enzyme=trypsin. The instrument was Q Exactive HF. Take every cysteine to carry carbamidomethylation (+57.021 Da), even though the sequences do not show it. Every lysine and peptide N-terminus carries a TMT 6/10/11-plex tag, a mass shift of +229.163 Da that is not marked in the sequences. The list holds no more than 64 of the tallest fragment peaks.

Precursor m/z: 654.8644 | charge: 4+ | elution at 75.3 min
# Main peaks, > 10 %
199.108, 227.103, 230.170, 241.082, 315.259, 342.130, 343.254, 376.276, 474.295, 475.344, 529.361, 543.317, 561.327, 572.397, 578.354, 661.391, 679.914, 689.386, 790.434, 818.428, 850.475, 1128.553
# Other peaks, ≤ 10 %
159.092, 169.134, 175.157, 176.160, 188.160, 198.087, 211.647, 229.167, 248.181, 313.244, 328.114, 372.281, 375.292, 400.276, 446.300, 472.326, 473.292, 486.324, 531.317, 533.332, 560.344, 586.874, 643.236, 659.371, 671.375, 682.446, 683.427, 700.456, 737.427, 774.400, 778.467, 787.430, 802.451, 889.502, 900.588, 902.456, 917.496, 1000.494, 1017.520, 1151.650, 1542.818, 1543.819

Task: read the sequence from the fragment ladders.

The neutral mass calculated from the precursor m/z 654.8644 and charge 4+ is 2615.428 Da.

y series, read from the C-terminus, beginning at water plus a proton (19.018):
y1 376.276: +357.258 = K(+229.16)
y2 475.344: +99.068 = V
y3 572.397: +97.053 = P
y4 700.456: +128.059 = Q
Step from the last y ion to MH+: 1915.98 = a gap, left open

With a proton (1.007) as the starting point, the b ladder from the N-terminus reads:
b1 343.254: +342.247 = L/I with the terminal +229.16
b2 474.295: +131.041 = M
b3 561.327: +87.032 = S
b4 689.386: +128.059 = Q
b5 818.428: +129.042 = E
b6 917.496: +99.068 = V

b 917.496 plus y 700.456 differs from the neutral mass plus two protons by 999.49 = a gap, left open

Reading, N- to C-terminus: LMSQEV{999.49}QPVK (unresolved stretches are given as masses). Each L may be isoleucine.

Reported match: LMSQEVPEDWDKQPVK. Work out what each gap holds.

999.49 Da is PEDWDK[TMT6plex], whose residues add up to 999.486.
Calculated mass 2615.424 Da; observed 2615.428 Da.

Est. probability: 0.99
What each peak is: 159.092 is Imm-W | 199.108 is int. PE-CO | 227.103 is int. PE | 230.170 is whole tag | 315.259 is a1 | 342.130 is int. PED | 343.254 is b1 | 376.276 is y1 | 446.300 is a2 | 473.292 is int. DK | 474.295 is b2 | 475.344 is y2 | 486.324 is int. KQ | 529.361 is y5^2 | 533.332 is a3 | 543.317 is b3-H2O | 561.327 is b3 | 572.397 is y3 | 586.874 is y6^2 | 643.236 is int. PEDWD | 659.371 is int. WDK | 661.391 is a4 | 671.375 is b4-H2O | 679.914 is y7^2 | 682.446 is y4-H2O | 683.427 is y4-NH3 | 689.386 is b4 | 700.456 is y4 | 737.427 is y8^2 | 774.400 is int. DWDK | 787.430 is int. WDKQ | 790.434 is a5 | 818.428 is b5 | 850.475 is y10^2 | 889.502 is a6 | 917.496 is b6 | 1000.494 is int. PEDWDK